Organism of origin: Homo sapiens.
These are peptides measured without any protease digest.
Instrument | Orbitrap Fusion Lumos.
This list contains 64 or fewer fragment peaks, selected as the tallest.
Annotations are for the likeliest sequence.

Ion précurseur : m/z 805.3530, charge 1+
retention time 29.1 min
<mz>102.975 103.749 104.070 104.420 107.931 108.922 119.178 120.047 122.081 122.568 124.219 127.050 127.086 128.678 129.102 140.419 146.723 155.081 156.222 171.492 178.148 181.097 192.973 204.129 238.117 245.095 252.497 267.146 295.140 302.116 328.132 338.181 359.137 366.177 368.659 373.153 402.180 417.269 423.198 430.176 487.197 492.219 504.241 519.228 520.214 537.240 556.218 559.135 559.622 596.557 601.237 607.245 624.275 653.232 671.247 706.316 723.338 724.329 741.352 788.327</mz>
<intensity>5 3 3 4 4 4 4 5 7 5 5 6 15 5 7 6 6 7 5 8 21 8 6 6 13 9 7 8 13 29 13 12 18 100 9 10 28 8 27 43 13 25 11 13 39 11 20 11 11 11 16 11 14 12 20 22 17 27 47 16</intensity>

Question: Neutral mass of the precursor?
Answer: The calculation (m/z − 1.00728) × 1 returns 804.346 Da.

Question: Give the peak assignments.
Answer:
a2: 127.086
b2: 155.081
b3-CH4SO: 238.117
b4-CH4SO: 295.140
b3: 302.116
b4: 359.137
b5-CH4SO: 366.177
PM[Oxidation]GA internal: 373.153
a5: 402.180
b6-CH4SO: 423.198
b5: 430.176
b6: 487.197
y6: 504.241
b7-CH4SO: 537.240
b7: 601.237
b8-CH4SO: 624.275
b8-NH3: 671.247
parent-CH4SO: 741.352
parent-NH3: 788.327

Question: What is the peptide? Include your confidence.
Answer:
1) GPM[Oxidation]GAGNSV (prob. 0.99)

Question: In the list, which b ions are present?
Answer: b2, b3, b4, b5, b6 and b7.

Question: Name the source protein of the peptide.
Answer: Nuclear receptor coactivator 6 (NCOA6, Q14686), residues 151 to 159.

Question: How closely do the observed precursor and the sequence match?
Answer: +2.6 ppm, based on a calculated m/z of 805.3509.